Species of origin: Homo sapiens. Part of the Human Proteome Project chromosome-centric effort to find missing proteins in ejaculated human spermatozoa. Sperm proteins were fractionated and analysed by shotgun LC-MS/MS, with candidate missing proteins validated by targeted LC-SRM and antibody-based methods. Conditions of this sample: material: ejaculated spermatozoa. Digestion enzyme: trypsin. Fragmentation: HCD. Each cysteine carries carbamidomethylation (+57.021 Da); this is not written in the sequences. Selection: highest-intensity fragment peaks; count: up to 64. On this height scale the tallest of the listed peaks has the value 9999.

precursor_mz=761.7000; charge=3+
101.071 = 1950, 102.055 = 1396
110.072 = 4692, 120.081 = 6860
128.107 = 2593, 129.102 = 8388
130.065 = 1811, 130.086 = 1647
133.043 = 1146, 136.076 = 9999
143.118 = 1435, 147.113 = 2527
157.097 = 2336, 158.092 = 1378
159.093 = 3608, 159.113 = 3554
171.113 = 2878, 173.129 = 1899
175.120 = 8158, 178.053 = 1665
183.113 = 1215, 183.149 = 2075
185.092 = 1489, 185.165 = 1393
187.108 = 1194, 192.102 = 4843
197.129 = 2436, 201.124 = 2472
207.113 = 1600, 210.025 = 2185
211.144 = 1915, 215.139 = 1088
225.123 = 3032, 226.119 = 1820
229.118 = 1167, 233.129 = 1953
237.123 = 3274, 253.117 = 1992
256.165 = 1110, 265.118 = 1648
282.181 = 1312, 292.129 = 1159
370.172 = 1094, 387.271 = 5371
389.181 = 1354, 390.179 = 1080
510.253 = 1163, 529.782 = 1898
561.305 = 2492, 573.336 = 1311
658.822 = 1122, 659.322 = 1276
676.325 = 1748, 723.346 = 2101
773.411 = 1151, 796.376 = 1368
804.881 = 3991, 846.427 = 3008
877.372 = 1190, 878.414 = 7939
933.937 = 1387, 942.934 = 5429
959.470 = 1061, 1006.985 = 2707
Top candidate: [Acetyl]-LDKEFYEEEERAEADVIR 0.99
PTMs: acetylation on the N-terminus; Monoisotopic mass: 2282.0703 Da; Precursor mass error: +3.5 ppm; Intensity explained: 42%; Cleavages seen: 11 of 17; Species: Homo sapiens; Order not shown by the fragments: L1-D2, E10-R11, A12-E13, A14-D15, V16-I17
What each peak is:
136.076  imm(Y)
175.120  y1
878.414  y14++
120.081  imm(F)
942.934  y15++
387.271  y3
804.881  y13++
1006.985  y16++
128.107  a1
723.346  y12++
253.117  b2-H2O
529.782  y9++
102.055  imm(E)
933.937  y15-H2O++
158.092  y1-NH3
573.336  y5
659.322  y11++ isotope
510.253  b4-H2O
773.411  y7
658.822  y11++